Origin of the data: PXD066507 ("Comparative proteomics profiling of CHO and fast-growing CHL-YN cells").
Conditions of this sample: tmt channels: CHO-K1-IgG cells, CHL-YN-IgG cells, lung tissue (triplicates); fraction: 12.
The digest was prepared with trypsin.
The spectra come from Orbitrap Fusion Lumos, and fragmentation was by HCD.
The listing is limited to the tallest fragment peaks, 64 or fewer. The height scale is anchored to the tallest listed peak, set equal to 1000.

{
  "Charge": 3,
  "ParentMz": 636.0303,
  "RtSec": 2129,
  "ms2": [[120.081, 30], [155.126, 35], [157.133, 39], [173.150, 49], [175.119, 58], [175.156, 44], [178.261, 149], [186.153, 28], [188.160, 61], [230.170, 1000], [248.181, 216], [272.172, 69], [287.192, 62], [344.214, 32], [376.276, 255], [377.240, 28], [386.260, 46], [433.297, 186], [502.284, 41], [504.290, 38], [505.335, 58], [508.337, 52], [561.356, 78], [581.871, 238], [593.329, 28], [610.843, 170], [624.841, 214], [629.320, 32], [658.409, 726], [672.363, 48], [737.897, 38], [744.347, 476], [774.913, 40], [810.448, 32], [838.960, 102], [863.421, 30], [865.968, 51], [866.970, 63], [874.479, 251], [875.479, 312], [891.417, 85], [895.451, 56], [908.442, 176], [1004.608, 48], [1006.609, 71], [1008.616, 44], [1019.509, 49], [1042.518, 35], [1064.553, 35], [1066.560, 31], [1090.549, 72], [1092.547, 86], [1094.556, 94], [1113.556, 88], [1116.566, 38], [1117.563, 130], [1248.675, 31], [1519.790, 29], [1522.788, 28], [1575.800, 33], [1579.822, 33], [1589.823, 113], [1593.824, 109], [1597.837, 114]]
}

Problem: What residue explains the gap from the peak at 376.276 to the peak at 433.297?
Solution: Spacing 57.021 -> glycine (G), residue mass 57.021.

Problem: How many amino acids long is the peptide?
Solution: Number of residues: 14.

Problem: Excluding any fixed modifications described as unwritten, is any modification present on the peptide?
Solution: Yes, the peptide has a TMT 6/10/11-plex tag on the N-terminus, a TMT 6/10/11-plex tag on K10 and a TMT 6/10/11-plex tag on K14.

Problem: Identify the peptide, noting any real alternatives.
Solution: (+229.16)-GGGGGGGDFK(+229.16)PQGK(+229.16)
Conf.: 0.99

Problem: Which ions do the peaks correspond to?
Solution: 230.17 is whole tag; 658.41 is y4; 744.35 is b8; 376.28 is y1; 581.87 is y6(2+); 624.84 is b10(2+); 433.30 is y2; 891.42 is b9; 561.36 is y3; 287.19 is b1; 508.34 is y5(2+); 344.21 is b2; 810.45 is y13(2+); 629.32 is b7; 1248.68 is b10; 863.42 is a9; 120.08 is Imm-F

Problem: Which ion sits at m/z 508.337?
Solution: The peak at m/z 508.337 belongs to y5(2+), i.e. the last 5 residues (KPQGK), charge 2+.